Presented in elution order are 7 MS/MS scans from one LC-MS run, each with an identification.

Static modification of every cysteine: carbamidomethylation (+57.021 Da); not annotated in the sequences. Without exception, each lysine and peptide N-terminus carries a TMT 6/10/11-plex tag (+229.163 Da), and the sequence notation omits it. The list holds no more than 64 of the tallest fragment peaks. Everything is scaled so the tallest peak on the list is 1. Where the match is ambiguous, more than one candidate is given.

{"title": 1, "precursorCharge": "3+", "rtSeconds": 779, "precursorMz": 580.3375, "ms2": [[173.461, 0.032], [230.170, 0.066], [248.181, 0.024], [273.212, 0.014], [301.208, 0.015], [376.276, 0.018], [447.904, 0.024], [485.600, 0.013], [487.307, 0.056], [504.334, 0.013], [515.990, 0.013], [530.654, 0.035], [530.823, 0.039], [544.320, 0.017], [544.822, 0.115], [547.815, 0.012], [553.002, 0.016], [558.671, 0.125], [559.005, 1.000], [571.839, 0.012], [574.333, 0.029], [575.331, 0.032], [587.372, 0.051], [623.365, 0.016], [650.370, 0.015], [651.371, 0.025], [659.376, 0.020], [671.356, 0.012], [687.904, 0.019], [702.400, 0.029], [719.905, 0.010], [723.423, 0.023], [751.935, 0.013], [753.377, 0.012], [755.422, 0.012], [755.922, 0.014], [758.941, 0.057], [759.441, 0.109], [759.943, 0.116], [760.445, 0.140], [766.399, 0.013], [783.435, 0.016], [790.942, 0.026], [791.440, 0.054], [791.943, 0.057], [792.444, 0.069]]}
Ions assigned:
376.276 → y1
504.334 → y2
651.371 → y3
766.399 → y4
719.905 → y8 2+
301.208 → b1
487.307 → b5 2+
544.822 → b6 2+
587.372 → y3-CH4SO
702.400 → y4-CH4SO
687.904 → y8-CH4SO 2+
273.212 → a1
559.005 → p-CH4SO 3+
574.333 → p-H2O 3+
230.170 → whole tag
Sequences that fit:
  ATVKDDM(ox)QK, very likely

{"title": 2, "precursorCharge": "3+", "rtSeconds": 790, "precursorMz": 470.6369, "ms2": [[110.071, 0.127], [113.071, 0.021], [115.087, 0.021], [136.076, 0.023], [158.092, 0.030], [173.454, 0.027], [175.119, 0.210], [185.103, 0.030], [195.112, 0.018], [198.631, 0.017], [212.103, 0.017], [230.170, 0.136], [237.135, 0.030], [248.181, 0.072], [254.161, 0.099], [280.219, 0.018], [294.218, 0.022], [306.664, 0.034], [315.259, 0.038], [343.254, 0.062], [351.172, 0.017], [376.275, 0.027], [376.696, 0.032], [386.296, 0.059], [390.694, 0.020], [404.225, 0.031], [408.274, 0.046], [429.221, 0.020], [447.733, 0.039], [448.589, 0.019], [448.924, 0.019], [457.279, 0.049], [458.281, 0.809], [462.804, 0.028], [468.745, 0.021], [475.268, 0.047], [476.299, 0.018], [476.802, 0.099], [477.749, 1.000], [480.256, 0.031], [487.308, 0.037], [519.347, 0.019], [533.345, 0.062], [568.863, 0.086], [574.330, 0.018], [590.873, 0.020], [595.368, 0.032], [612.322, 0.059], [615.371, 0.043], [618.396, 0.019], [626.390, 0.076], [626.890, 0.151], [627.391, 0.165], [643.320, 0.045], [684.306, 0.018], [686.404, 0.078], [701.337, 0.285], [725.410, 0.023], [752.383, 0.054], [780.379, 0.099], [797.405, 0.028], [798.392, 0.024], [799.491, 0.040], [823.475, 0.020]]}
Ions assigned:
175.119 → y1
595.368 → y5
823.475 → y7
294.218 → b1 2+
408.274 → b3 2+
476.802 → b4 2+
533.345 → b5 2+
568.863 → b6 2+
618.396 → b7 2+
158.092 → y1-NH3
110.071 → H immonium
230.170 → whole tag
Sequences that fit:
  KVEHLAVR, near certain

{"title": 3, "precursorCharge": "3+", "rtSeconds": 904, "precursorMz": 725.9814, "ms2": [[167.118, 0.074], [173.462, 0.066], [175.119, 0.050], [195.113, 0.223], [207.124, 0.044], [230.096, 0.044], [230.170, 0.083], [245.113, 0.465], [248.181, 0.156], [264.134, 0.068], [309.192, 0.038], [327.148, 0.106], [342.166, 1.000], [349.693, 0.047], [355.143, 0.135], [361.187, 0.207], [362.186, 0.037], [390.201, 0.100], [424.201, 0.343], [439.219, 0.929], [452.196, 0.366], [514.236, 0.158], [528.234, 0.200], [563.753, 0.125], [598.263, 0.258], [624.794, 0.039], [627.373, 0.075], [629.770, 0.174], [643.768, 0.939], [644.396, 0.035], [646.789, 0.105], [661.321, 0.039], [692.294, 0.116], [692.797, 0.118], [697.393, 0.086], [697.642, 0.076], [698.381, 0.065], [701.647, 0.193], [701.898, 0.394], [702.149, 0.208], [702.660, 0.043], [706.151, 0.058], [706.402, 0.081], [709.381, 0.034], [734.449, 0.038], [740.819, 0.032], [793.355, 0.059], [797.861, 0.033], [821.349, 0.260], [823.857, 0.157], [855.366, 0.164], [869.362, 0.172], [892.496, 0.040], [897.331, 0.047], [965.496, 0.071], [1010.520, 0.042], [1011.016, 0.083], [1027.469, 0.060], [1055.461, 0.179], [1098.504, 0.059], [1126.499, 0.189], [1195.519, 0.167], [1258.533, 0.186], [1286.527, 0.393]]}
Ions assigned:
245.113 → y2
342.166 → y3
439.219 → y4
793.355 → y7
1258.533 → y11
629.770 → y11 2+
390.201 → b1
661.321 → b4
821.349 → b5
1055.461 → b7
528.234 → b7 2+
1126.499 → b8
563.753 → b8 2+
1286.527 → b9
643.768 → b9 2+
692.294 → b10 2+
740.819 → b11 2+
869.362 → b13 2+
1027.469 → a7
1098.504 → a8
167.118 → int(PP-CO)
195.113 → int(PP)
355.143 → int(CPP)
452.196 → int(CPPP)
230.170 → whole tag
692.797 → b10 2+ M+1
Sequences that fit:
  CPSSCPHACPPPCPPPE, near certain

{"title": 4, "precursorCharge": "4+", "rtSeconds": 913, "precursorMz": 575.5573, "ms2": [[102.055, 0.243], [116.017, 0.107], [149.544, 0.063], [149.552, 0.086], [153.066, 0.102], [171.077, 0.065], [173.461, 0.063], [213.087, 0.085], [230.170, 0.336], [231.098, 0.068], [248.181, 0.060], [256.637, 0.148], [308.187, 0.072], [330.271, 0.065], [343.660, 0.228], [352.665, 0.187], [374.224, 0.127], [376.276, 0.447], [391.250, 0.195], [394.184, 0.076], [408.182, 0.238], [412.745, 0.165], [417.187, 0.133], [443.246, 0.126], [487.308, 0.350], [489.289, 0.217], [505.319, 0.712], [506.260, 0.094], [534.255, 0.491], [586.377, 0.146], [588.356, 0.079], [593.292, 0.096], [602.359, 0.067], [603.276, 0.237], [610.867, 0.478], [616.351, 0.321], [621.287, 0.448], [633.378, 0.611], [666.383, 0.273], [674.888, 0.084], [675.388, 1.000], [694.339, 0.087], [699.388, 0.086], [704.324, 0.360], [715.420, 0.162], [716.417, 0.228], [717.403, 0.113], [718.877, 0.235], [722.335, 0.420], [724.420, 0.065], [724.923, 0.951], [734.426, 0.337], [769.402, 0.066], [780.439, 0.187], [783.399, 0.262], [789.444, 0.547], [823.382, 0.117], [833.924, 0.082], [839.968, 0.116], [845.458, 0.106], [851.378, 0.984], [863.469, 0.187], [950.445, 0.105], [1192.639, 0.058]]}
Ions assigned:
376.276 → y1
505.319 → y2
633.378 → y3
734.426 → y4
863.469 → y5
610.867 → y6 2+
675.388 → y7 2+
724.923 → y8 2+
789.444 → y9 2+
839.968 → y10 2+
374.224 → b2
534.255 → b3
621.287 → b4
722.335 → b5
851.378 → b6
950.445 → b7
718.877 → b9 2+
783.399 → b10 2+
833.924 → b11 2+
487.308 → y2-H2O
616.351 → y3-NH3
308.187 → y3-H2O 2+
716.417 → y4-H2O
717.403 → y4-NH3
845.458 → y5-H2O
602.359 → y6-NH3 2+
666.383 → y7-H2O 2+
780.439 → y9-H2O 2+
603.276 → b4-H2O
704.324 → b5-H2O
506.260 → a3
593.292 → a4
694.339 → a5
823.382 → a6
213.087 → int(TE-H2O)
231.098 → int(TE)
586.377 → int(VEK)
588.356 → int(KET)
715.420 → int(EVEK)
102.055 → E immonium
230.170 → whole tag
Sequences that fit:
  GSCSTEVEKETQEK, near certain

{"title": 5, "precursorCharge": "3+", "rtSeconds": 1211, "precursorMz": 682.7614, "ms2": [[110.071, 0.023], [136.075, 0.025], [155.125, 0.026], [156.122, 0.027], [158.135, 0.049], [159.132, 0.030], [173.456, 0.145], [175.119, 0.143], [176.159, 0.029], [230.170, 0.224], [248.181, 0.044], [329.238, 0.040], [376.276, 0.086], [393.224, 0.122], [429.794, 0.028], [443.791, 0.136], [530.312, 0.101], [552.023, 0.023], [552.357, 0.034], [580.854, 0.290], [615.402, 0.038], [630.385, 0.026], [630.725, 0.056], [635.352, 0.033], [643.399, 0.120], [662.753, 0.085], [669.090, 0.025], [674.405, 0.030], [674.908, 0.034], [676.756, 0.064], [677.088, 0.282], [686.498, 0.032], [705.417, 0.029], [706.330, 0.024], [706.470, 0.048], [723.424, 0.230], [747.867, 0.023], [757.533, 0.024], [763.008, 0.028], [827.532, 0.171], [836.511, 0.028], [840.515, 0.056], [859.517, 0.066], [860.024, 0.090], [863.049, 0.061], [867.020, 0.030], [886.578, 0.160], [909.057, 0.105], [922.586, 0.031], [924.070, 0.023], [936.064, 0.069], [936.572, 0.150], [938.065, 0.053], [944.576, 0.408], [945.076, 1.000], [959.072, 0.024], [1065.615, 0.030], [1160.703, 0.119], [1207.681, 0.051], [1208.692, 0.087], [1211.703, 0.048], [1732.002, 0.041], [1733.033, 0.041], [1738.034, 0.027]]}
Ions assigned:
175.119 → y1
393.224 → y3
635.352 → y5
1160.703 → y8
580.854 → y8 2+
859.517 → y11 2+
329.238 → b1
686.498 → b2
757.533 → b3
886.578 → b4
443.791 → b4 2+
706.470 → b7 2+
763.008 → b8 2+
827.532 → b9 2+
863.049 → b10 2+
936.572 → b11 2+
676.756 → p-H2O 3+
677.088 → p-NH3 3+
230.170 → whole tag
860.024 → y11 2+ M+1
Sequences that fit:
  VKAEPAKIEAFR, near certain

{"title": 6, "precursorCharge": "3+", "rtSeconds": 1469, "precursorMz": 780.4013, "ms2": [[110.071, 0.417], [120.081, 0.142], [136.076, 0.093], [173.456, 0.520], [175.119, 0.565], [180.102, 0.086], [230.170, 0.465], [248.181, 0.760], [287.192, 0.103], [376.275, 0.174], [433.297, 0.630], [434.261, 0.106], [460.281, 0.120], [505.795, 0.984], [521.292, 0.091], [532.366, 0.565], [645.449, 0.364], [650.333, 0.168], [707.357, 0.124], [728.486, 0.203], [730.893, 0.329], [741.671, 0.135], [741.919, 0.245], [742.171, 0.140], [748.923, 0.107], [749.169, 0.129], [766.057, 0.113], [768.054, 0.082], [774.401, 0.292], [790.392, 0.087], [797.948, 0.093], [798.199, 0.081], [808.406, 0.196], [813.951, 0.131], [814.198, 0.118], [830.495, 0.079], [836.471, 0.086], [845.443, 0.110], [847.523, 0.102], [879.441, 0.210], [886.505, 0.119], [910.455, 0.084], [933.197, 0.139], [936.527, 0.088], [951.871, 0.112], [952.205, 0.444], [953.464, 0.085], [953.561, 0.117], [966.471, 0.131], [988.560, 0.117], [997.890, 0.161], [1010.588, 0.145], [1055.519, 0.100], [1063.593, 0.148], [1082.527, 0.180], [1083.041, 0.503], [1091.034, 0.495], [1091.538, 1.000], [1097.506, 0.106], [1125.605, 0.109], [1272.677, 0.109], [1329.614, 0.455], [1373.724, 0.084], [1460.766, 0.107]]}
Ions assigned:
175.119 → y1
847.523 → y5
1010.588 → y6
505.795 → y6 2+
1125.605 → y7
1272.677 → y8
1373.724 → y9
1460.766 → y10
845.443 → y13 2+
953.464 → y15 2+
287.192 → b1
434.261 → b2
521.292 → b3
650.333 → b4
707.357 → b5
808.406 → b6
879.441 → b7
966.471 → b8
1329.614 → b11
1083.041 → b16 2+
830.495 → y5-NH3
790.392 → b6-H2O
774.401 → p-H2O 3+
120.081 → F immonium
136.076 → Y immonium
230.170 → whole tag
Sequences that fit:
  GFSEGTASTFDYSLKDR, near certain

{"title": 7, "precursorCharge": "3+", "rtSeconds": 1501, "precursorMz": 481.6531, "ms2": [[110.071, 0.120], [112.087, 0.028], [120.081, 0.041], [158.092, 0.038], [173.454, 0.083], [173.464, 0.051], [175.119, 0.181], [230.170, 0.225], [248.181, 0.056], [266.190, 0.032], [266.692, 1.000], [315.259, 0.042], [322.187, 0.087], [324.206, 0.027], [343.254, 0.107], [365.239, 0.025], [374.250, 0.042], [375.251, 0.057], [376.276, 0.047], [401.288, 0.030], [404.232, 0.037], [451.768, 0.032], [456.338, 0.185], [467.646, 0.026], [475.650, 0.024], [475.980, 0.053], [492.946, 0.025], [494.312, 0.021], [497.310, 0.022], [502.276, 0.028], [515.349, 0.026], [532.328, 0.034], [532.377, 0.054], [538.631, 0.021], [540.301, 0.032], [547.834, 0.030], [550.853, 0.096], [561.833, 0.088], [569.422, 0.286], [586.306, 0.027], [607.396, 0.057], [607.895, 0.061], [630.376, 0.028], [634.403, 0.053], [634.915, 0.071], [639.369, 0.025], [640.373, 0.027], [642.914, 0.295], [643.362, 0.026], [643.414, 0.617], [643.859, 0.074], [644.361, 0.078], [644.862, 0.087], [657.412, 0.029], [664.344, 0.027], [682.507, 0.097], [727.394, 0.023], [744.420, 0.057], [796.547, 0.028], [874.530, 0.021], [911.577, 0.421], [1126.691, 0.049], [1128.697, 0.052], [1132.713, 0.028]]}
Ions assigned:
175.119 → y1
532.377 → y2
266.692 → y2 2+
324.206 → y3 2+
874.530 → y5
494.312 → y6 2+
550.853 → y7 2+
343.254 → b1
456.338 → b2
569.422 → b3
682.507 → b4
796.547 → b5
911.577 → b6
634.915 → b7 2+
158.092 → y1-NH3
515.349 → y2-NH3
630.376 → y3-NH3
744.420 → y4-NH3
315.259 → a1
475.650 → p-H2O 3+
475.980 → p-NH3 3+
112.087 → R-NH3 immonium
230.170 → whole tag
Sequences that fit:
  LLLLNDKR, near certain

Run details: Sampled organism(s): Homo sapiens. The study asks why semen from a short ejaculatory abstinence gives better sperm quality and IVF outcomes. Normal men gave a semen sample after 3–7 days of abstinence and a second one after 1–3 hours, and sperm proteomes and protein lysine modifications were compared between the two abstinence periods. Experimental condition: material: sperm from semen; clinical group: normal. enzyme=trypsin. Mass spectrometer: Orbitrap Fusion. Fragmentation method: HCD.